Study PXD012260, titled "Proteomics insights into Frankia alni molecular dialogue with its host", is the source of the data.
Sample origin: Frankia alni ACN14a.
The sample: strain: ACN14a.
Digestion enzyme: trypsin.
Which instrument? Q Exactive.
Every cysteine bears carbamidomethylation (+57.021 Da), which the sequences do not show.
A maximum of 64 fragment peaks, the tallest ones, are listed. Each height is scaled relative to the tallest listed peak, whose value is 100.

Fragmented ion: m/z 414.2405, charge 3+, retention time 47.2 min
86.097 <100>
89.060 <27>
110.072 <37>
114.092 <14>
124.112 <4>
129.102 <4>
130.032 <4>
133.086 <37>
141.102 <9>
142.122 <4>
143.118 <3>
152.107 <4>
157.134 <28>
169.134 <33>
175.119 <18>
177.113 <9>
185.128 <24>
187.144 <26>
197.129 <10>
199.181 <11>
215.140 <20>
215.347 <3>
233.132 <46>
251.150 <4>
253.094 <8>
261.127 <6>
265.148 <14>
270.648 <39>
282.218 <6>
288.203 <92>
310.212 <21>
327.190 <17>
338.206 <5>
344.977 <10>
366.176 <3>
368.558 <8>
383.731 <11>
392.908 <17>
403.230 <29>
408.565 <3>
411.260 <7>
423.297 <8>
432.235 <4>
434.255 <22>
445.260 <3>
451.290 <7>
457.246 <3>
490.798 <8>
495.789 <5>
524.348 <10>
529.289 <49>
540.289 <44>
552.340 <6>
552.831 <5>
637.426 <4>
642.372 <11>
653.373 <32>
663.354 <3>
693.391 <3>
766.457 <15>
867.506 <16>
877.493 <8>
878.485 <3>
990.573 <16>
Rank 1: M(+15.99)IITLLHDLR
Assignment confidence: very strong
Modifications: oxidation on M1 | Formula: C55H97N15O15S | Calculated mass: 1239.7009 Da | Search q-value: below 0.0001 | Taxon: Frankia alni | Observed mass: 1239.700 Da
What each peak is:
- y1, 175.119
- y2, 288.203
- y3, 403.230
- y4, 540.289
- y4++, 270.648
- y5, 653.373
- y5++, 327.190
- y6, 766.457
- y6++, 383.731
- y7, 867.506
- y7++, 434.255
- y8++, 490.798
- b2, 261.127
- b2-CH4SO, 197.129
- b3-CH4SO, 310.212
- b4-CH4SO, 411.260
- b4-H2O, 457.246
- b5-CH4SO, 524.348
- b6-CH4SO, 637.426
- a2, 233.132
- precursor-CH4SO+++, 392.908
- precursor-NH3+++, 408.565
- internal IT-CO, 187.144
- internal IT, 215.140
- internal LH, 251.150
- internal HD, 253.094
- internal LHD, 366.176
- imm. L/I, 86.097
- imm. H, 110.072